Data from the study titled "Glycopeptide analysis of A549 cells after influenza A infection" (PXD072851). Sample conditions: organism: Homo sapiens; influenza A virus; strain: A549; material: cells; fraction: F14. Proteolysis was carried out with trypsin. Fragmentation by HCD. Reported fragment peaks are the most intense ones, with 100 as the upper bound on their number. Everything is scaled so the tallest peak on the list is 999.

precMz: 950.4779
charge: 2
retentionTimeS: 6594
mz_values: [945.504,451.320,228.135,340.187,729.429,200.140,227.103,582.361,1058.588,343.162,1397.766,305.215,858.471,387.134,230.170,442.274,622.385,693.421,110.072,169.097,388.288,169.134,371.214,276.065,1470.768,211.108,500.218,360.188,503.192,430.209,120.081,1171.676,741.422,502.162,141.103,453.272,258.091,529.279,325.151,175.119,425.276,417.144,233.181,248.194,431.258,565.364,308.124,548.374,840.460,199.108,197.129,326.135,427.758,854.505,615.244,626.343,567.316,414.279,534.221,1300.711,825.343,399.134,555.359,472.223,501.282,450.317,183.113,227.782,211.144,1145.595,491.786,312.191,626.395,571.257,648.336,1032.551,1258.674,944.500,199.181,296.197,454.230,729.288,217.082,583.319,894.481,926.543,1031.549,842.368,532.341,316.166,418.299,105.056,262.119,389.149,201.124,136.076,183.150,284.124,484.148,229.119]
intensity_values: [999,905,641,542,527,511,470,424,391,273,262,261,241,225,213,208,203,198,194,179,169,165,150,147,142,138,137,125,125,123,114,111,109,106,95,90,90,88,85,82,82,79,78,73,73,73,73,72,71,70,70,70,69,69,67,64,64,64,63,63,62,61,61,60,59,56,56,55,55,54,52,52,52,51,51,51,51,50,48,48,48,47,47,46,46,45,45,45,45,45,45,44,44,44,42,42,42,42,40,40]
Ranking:
- NLDC(cam)PELISEFMK(tmtpro): secure, 99%
Mods: carbamidomethylation on C4 and a TMTpro tag on K13
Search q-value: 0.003
Protein's organism: Homo sapiens
Precursor neutral mass: 1898.941 Da
Peak labels:
120.081 immonium F
183.113 IS-H2O internal
199.108 PE-CO internal
200.140 a2
201.124 IS internal
211.108 b2-NH3
217.082 SE internal
227.103 PE internal
228.135 b2
229.119 LD internal
258.091 C(cam)P internal
276.065 DC(cam) internal
305.215 whole tag
325.151 b3-H2O
326.135 b3-NH3
340.187 PEL internal
343.162 b3
387.134 C(cam)PE internal
389.149 LDC(cam) internal
451.320 y1
453.272 PELI internal
500.218 C(cam)PEL internal
502.162 DC(cam)PE internal
503.192 b4
582.361 y2
729.288 b6
729.429 y3
825.343 b7-NH3
840.460 y4-H2O
842.368 b7
858.471 y4
945.504 y5
1058.588 y6
1171.676 y7
1300.711 y8
1397.766 y9